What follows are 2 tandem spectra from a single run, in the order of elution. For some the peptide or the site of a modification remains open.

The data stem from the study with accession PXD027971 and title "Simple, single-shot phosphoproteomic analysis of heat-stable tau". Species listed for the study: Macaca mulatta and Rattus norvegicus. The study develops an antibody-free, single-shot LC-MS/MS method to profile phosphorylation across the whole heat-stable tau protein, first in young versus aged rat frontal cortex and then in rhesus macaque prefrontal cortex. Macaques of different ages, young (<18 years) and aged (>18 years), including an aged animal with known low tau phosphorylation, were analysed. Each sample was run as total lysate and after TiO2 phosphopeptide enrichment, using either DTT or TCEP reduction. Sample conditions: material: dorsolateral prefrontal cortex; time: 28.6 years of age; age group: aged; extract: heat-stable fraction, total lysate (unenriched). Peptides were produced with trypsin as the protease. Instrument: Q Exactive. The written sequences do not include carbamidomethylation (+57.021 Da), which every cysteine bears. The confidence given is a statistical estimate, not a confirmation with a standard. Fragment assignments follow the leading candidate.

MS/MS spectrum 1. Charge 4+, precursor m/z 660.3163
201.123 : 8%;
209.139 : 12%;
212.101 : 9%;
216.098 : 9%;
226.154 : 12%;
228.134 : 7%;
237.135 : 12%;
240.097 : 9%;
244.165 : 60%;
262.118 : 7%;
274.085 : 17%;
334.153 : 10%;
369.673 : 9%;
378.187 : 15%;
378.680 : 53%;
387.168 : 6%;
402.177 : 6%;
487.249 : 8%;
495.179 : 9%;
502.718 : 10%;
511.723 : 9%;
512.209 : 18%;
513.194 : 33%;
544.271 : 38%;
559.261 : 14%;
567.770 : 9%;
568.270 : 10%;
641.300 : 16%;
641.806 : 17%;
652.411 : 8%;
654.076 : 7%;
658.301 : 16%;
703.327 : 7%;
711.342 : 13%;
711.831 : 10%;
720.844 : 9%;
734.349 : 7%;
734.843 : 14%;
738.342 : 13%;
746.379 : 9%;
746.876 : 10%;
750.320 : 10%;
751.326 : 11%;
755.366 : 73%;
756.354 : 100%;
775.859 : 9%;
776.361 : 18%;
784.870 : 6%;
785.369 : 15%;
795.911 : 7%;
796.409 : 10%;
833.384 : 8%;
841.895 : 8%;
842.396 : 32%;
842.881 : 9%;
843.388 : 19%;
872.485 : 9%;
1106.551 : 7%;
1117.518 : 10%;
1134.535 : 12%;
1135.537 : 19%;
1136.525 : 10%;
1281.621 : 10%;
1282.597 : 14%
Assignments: 244.165 (y2 +PK), 487.249 (y5 +GGE), 544.271 (y6 +G), 755.366 (y8 +PN), 378.187 (y8^2), 842.396 (y9 +S), 511.723 (b10^2), 1135.537 (b11 +I), 568.270 (b11^2), 1282.597 (b12 +F), 641.806 (b12^2), 734.843 (b13^2 +W), 785.369 (b14^2 +T), 226.154 (y2-H2O), 641.300 (y7-NH3), 738.342 (y8-NH3), 369.673 (y8-NH3^2), 502.718 (b10-H2O^2), 1117.518 (b11-H2O), 559.261 (b11-H2O^2), 776.361 (b14-H2O^2), 833.384 (b15-H2O^2), 201.123 (internal-SI), 212.101 (internal-PN), 216.098 (internal-TN), 228.134 (internal-IN), 334.153 (internal-FW), 402.177 (internal-WTN), 512.209 (internal-PNGGGE)
ID: FN(+0.98)GGGHINHSIFWTNLSPNGGGEPK (confidence 0.35); alternatively FNGGGHIN(+0.98)HSIFWTNLSPNGGGEPK (confidence 0.35); alternatively FNGGGHINHSIFWTNLSPN(+0.98)GGGEPK (confidence 0.15)
The peaks do not settle the modification site.

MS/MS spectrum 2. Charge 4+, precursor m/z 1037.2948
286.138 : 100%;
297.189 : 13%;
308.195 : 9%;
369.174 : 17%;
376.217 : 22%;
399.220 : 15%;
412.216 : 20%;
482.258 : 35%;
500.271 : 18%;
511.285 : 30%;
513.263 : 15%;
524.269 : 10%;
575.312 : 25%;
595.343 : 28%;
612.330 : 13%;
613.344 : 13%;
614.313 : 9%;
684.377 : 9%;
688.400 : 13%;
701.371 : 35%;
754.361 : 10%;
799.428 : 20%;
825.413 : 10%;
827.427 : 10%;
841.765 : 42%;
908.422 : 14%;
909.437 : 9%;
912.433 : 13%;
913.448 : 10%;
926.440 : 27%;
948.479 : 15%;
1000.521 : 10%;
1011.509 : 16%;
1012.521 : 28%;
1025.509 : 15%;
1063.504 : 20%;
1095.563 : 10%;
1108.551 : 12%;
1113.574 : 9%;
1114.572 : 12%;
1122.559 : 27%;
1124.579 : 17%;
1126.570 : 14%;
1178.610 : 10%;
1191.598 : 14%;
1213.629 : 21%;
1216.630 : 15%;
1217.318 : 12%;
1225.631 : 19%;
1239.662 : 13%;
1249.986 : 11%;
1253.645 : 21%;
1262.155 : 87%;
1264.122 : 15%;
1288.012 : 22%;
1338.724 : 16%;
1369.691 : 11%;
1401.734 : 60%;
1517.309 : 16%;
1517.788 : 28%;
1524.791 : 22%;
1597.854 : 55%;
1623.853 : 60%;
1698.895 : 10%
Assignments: 376.217 (y3 +TQK), 575.312 (y5 +AQ), 688.400 (y6 +I), 948.479 (y8 +ME), 1063.504 (y9 +D), 1191.598 (y10 +K), 1401.734 (y12 +PI), 701.371 (y12^2), 1597.854 (y14 +PV), 799.428 (y14^2), 1698.895 (y15 +T), 1000.521 (y18^2 +TEA), 1108.551 (y20^2 +SE), 1213.629 (y22^2 +PL), 1262.155 (y23^2 +P), 841.765 (y23^3), 1517.309 (y28^2), 1178.610 (y33^3), 1249.986 (y35^3 +TL), 286.138 (b3 +DGI), 399.220 (b4 +L), 500.271 (b5 +T), 613.344 (b6 +L), 913.448 (b9 +ANN(+0.98)), 1012.521 (b10 +V), 1113.574 (b11 +T), 1524.791 (b15), 1623.853 (b16 +V), 1124.579 (b22^2), 1253.645 (y23-NH3^2), 482.258 (b5-H2O), 595.343 (b6-H2O), 1095.563 (b11-H2O), 297.189 (internal-PAK), 308.195 (internal-PPL), 412.216 (internal-PAKD), 511.285 (internal-PAKDV), 524.269 (internal-PPLSE), 1114.572 (b11 13C)
ID: DGILTLANN(+0.98)VTPAKDVPPLSETEATPVPIKDMEIAQTQK (confidence 0.85); alternatively DGILTLAN(+0.98)NVTPAKDVPPLSETEATPVPIKDMEIAQTQK (confidence 0.10)
The peaks do not settle the modification site.
Formula: C181H301N45O63S